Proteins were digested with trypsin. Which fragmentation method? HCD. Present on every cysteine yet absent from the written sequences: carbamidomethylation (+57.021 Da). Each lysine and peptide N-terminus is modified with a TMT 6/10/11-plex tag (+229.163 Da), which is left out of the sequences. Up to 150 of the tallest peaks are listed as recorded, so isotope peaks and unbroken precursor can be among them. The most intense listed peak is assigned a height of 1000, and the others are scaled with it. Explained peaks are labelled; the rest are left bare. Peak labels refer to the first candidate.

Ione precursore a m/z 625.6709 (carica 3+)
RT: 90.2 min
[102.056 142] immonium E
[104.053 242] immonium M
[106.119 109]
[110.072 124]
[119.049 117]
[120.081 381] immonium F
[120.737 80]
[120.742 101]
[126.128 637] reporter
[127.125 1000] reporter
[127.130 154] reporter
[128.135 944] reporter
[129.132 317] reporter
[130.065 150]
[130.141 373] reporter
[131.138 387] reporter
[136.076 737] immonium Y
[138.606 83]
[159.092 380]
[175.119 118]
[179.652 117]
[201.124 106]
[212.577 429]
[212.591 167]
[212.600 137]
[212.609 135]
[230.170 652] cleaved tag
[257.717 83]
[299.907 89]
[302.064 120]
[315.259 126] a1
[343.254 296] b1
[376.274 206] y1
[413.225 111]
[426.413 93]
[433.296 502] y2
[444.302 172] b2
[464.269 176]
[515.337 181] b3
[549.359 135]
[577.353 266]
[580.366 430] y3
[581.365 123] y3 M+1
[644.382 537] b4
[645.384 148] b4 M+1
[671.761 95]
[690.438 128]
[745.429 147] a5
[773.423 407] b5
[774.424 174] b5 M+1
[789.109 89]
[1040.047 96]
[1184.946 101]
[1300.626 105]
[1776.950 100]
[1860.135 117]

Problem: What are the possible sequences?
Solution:
1. ITAEEMYDIFGK, confident

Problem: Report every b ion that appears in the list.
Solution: b1, b2, b3, b4 and b5.

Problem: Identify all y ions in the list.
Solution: y1, y2 and y3.

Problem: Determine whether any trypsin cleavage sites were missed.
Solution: Count: 0.

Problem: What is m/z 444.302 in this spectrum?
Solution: m/z 444.302 is assigned as b2, that is, the first 2 residues (IT), charge 1+.